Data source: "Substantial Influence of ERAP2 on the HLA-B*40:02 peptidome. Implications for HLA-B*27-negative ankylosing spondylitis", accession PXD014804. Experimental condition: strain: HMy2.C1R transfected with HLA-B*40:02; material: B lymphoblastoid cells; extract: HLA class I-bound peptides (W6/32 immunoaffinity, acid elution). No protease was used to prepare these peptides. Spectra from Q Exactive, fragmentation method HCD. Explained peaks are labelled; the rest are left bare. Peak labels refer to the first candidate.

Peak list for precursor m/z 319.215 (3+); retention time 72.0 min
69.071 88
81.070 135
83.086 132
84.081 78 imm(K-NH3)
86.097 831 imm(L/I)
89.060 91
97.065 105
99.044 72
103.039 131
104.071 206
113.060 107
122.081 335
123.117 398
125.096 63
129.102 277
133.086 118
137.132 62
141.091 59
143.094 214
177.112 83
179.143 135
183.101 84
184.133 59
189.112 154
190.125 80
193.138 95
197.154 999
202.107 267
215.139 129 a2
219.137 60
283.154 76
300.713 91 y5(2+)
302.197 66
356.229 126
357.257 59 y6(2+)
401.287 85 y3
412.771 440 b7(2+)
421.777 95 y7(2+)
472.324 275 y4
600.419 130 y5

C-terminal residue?
Leucine or isoleucine, L/I.

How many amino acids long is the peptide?
Number of residues: 8.

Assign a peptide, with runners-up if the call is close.
IELKALRL
Reliability: secure

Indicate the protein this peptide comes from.
SWI/SNF-related matrix-associated actin-dependent regulator of chromatin subfamily A member 4 (SMARCA4, P51532), residues 402 to 409.

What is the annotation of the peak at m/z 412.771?
For m/z 412.771, the assignment is b7(2+): the first 7 residues (IELKALR), charge 2+.

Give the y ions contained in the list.
y3, y4, y5, y6 and y7.